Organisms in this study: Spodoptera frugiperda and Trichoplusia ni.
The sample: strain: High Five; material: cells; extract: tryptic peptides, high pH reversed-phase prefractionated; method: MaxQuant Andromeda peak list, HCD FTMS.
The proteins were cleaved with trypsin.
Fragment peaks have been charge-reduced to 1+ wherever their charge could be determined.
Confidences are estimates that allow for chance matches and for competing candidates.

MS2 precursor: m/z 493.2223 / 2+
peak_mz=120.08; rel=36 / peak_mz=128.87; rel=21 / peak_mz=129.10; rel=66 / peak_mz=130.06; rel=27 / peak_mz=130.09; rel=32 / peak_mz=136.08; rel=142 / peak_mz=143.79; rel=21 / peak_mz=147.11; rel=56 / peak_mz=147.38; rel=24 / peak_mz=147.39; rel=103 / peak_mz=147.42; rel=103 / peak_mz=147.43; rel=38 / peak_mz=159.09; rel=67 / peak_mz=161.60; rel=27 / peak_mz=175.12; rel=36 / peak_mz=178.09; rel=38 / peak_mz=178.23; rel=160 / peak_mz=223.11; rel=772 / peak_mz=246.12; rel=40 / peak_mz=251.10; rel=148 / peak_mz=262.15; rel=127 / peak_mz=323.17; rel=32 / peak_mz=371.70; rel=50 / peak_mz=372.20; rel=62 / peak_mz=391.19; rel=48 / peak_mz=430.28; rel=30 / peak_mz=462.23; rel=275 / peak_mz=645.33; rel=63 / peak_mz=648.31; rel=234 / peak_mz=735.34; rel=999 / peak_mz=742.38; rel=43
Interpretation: SYSWAESR
Assignment confidence: very high, 99%
Mods: none
Chemical formula: C43H60N12O15
Monoisotopic mass: 984.4301 Da
Precursor mass error: -0.1 ppm
Bond coverage: 6 of 7
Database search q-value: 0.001
Measured neutral mass: 984.430 Da
Order not shown by the fragments: S1-Y2
Interpreted peaks:
136.08	immonium Y
159.09	immonium W
175.12	y1
223.11	a2
251.10	b2
262.15	y2
391.19	y3
462.23	y4
648.31	y5
735.34	y6